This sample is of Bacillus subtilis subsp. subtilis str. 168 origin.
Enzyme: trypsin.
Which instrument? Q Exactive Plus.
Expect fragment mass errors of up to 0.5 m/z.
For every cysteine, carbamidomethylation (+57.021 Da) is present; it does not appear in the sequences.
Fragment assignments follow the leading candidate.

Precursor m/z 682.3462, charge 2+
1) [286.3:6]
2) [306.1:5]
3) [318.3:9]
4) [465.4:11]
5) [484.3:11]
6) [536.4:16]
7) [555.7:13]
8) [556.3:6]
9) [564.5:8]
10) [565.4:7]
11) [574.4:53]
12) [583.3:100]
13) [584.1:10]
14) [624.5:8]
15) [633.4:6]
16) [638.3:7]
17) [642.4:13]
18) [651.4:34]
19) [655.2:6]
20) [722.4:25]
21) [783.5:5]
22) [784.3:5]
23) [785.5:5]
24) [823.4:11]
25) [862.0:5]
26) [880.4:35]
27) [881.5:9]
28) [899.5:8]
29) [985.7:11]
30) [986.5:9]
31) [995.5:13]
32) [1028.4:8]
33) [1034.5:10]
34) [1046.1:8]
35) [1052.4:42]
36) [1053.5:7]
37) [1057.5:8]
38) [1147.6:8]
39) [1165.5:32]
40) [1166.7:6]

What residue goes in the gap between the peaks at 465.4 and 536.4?
A gap of 71.0 fits alanine (A), residue mass 71.0.

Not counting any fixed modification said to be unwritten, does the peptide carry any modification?
No.

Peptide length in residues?
Peptide length = 14 residues.

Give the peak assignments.
| m/z | ion |
|---|---|
| 318.3 | y3 |
| 465.4 | y4 |
| 536.4 | y5 |
| 651.4 | y6 |
| 722.4 | y7 |
| 823.4 | y8 |
| 880.4 | y9 |
| 995.5 | y10 |
| 1052.4 | y11 |
| 1165.5 | y12 |
| 583.3 | y12^2 |
| 484.3 | b5 |
| 642.4 | b7 |
| 899.5 | b10 |
| 1034.5 | y11-H2O |
| 1147.6 | y12-H2O |
| 574.4 | y12-H2O^2 |
| 1028.4 | b11-H2O |
| 1053.5 | y11 13C |

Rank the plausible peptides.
{"VVLGDGTADAFNGK": 0.99}